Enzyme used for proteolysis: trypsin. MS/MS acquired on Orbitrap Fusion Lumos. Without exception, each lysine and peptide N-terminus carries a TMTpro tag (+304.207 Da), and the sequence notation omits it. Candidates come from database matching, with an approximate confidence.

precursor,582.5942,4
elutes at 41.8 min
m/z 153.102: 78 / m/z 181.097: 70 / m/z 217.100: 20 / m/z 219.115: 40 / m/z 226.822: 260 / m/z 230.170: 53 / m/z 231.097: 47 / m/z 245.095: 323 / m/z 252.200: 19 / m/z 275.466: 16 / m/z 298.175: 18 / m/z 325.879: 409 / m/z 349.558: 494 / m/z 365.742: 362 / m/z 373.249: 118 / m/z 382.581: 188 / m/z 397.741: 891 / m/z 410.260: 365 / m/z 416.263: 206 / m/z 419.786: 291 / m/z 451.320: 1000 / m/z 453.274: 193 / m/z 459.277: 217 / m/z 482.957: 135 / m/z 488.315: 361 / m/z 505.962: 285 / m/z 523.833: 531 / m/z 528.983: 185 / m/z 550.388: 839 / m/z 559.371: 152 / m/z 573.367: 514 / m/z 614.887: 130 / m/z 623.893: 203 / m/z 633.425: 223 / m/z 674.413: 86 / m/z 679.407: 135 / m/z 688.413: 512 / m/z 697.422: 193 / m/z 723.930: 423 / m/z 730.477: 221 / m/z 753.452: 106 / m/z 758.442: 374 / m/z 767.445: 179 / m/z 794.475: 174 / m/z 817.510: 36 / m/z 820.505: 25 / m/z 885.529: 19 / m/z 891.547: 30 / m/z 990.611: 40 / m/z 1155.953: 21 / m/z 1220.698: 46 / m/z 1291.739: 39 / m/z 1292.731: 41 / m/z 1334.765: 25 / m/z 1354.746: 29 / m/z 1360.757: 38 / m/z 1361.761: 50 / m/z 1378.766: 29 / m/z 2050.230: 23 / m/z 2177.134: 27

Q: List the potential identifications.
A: TKHAVTEASPM(ox)VK (prob. 99%)

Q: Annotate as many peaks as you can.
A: 451.320 -> y1 | 550.388 -> y2 | 697.422 -> y3 | 794.475 -> y4 | 397.741 -> y4 2+ | 419.786 -> b2 2+ | 488.315 -> b3 2+ | 325.879 -> b3 3+ | 523.833 -> b4 2+ | 349.558 -> b4 3+ | 573.367 -> b5 2+ | 382.581 -> b5 3+ | 623.893 -> b6 2+ | 416.263 -> b6 3+ | 688.413 -> b7 2+ | 459.277 -> b7 3+ | 723.930 -> b8 2+ | 482.957 -> b8 3+ | 767.445 -> b9 2+ | 633.425 -> y3-CH4SO | 730.477 -> y4-CH4SO | 365.742 -> y4-CH4SO 2+ | 817.510 -> y5-CH4SO | 614.887 -> b6-H2O 2+ | 679.407 -> b7-H2O 2+ | 758.442 -> b9-H2O 2+ | 217.100 -> int. PM(ox)-CO | 231.097 -> int. TE | 245.095 -> int. PM(ox)

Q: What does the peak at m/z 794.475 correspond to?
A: The peak at m/z 794.475 is the ion y4, which here means the last 4 residues (PMVK), charge 1+.

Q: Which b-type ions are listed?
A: b2, b3, b4, b5, b6, b7, b8 and b9.

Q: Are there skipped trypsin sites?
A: Number missed: 1, directly after K2.

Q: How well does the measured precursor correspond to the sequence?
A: By calculation the m/z is 582.5948, which means an error of -1.0 ppm.